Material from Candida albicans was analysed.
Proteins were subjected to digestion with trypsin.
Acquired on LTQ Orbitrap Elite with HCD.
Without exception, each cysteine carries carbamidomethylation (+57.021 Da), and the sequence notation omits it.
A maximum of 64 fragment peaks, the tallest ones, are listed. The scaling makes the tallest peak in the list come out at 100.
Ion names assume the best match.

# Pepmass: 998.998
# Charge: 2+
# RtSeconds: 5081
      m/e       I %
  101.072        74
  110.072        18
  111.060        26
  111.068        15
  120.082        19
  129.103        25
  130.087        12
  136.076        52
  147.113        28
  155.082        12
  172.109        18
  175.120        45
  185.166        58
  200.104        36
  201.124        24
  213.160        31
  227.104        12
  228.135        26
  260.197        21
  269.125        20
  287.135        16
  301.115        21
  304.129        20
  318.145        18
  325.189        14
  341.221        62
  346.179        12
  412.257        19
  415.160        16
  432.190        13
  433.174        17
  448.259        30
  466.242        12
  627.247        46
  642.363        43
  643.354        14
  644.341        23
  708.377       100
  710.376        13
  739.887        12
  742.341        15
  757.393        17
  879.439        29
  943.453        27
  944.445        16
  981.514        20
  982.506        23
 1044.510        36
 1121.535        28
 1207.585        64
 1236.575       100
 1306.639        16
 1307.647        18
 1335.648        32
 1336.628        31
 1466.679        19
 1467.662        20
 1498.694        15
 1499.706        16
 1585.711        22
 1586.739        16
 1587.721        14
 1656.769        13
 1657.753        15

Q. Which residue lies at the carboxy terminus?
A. The residue is lysine (K).

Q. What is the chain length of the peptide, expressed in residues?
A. 18 amino acid residues.

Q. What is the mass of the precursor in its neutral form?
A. That works out to 1995.981 Da: (m/z − 1.00728) × 2.

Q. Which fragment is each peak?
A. y6 (708.377) | y11 (1236.575) | imm. Q (101.072) | b3 (341.221) | a2 (185.166) | imm. Y (136.076) | y12 (1335.648) | b2 (213.160) | y4 (448.259) | y8 (879.439) | y10 (1121.535) | y1 (147.113) | y1-H2O (129.103) | b6-H2O (644.341) | y14 (1585.711) | y2 (260.197) | int(GNP) (269.125) | b4 (412.257) | int(PYG) (318.145) | y13 iso1 (1499.706) | int(QAS) (287.135) | int(N(deam)NQG) (415.160) | y13 (1498.694) | int(GNPY) (432.190) | y15 (1656.769) | y1-NH3 (130.087)

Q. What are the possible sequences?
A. LVQASYVN(deam)NQGNPYGMIK (confidence 0.90)